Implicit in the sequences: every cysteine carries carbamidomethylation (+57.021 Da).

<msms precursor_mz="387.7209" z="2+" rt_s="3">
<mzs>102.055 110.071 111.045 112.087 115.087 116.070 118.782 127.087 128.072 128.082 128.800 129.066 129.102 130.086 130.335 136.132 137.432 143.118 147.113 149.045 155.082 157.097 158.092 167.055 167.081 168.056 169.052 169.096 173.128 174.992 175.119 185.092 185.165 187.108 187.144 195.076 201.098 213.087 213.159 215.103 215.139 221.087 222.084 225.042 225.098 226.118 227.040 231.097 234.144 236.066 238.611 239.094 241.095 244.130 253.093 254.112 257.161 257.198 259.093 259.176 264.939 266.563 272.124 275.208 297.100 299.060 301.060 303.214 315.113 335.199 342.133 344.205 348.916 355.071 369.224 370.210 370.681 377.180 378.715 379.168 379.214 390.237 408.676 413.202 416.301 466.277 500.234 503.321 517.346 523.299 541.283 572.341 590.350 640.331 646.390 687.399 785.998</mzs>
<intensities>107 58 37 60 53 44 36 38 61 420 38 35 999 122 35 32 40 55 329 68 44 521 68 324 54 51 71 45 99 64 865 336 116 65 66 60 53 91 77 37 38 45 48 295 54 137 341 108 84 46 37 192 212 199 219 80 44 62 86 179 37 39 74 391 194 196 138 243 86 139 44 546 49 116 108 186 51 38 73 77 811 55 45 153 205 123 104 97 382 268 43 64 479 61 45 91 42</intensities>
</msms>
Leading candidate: SPSLDKK (almost certain)
Precursor error: -1.4 ppm; Matched intensity: 35%; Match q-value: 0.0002; From protein: ABC-type xenobiotic transporter (AXG93_2550s1470, A0A176VLG8); Location: 878-884
Ions assigned:
129.10 y1-H2O
344.21 y6++
157.10 a2
590.35 y5
275.21 y2
185.09 b2
147.11 y1
244.13 a3
413.20 internal PSLD
335.20 y6-H2O++
130.09 y1-NH3
500.23 b5
503.32 y4
687.40 y6
254.11 b3-H2O
272.12 b3
378.72 precursor-H2O++
572.34 y5-H2O
257.20 y2-H2O
390.24 y3
167.08 b2-H2O

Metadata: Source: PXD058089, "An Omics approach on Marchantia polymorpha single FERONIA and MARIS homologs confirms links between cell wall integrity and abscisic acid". Species: Marchantia polymorpha. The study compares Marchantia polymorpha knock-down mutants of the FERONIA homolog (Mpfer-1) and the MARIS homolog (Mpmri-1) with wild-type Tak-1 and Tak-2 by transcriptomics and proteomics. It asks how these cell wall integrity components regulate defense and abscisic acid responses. Experimental condition: run type: fraction series; material: thallus with rhizoids; pooled conditions: Tak-1, Tak-2, Mpfer-1, Mpmri-1; extract: strong cation exchange fractionation; fraction: SCX fraction 7. The peptides come from proteins digested with trypsin. Measured on Q Exactive Plus (HCD).